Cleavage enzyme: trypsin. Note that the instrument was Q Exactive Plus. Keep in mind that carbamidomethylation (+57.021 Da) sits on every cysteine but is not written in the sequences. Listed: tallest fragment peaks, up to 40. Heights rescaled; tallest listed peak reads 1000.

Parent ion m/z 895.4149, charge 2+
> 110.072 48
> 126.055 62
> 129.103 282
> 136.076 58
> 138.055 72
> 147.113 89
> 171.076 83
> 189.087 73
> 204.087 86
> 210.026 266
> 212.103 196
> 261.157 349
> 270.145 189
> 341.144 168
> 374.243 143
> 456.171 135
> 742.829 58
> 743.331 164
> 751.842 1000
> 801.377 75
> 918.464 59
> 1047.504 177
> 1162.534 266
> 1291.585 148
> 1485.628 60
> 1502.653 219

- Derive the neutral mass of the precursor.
  1788.815 Da, i.e. (m/z − 1.00728) × 2.

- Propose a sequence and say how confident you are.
  TSVPNEDENNTNTINK (secure)

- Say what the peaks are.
  129.103: y1-18 | 147.113: y1 | 171.076: b2-18 | 189.087: b2 | 212.103: int(PN) | 261.157: y2 | 270.145: b3-18 | 341.144: int(PNE) | 374.243: y3 | 456.171: int(PNED) | 742.829: y13-18^2+ | 743.331: b7 | 751.842: y13^2+ | 801.377: y14^2+ | 918.464: y8 | 1047.504: y9 | 1162.534: y10 | 1291.585: y11 | 1485.628: y13-17 | 1502.653: y13